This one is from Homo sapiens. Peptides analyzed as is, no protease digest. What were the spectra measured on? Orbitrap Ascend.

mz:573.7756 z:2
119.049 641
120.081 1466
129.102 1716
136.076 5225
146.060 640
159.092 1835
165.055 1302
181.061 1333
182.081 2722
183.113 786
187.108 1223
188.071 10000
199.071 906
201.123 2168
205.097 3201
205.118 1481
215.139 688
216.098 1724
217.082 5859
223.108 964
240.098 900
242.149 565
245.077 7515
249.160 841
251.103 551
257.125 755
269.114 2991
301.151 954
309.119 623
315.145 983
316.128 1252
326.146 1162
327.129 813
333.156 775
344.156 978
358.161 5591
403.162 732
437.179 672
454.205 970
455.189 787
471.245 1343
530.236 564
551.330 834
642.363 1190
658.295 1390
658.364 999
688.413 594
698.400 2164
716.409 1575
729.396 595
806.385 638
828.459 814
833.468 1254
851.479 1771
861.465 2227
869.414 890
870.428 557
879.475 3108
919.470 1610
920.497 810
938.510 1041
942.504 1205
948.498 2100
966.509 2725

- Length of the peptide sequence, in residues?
  Residue count: 9.

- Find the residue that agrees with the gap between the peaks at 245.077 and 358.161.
  Here the gap is 113.084, a match for leucine or isoleucine (L/I) with its residue mass of 113.084.

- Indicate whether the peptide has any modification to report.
  No, there is none to report.

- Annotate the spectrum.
  205.097 is y1 | 333.156 is y2 | 245.077 is b2 | 358.161 is b3 | 471.245 is b4 | 315.145 is y2-H2O | 316.128 is y2-NH3 | 403.162 is y3-NH3 | 530.236 is y4-H2O | 658.295 is y5-H2O | 217.082 is a2 | 326.146 is internal-QQS-H2O | 344.156 is internal-QQS | 159.092 is W immonium

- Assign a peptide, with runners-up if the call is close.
  DELIQQSQW, probability 0.99

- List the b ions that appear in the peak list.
  b2, b3 and b4.

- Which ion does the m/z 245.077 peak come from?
  Assignment for m/z 245.077: b2, i.e. the first 2 residues (DE), charge 1+.

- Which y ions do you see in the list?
  y1 and y2.

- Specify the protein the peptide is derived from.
  Calcium homeostasis endoplasmic reticulum protein (CHERP, Q8IWX8), residues 106 to 114.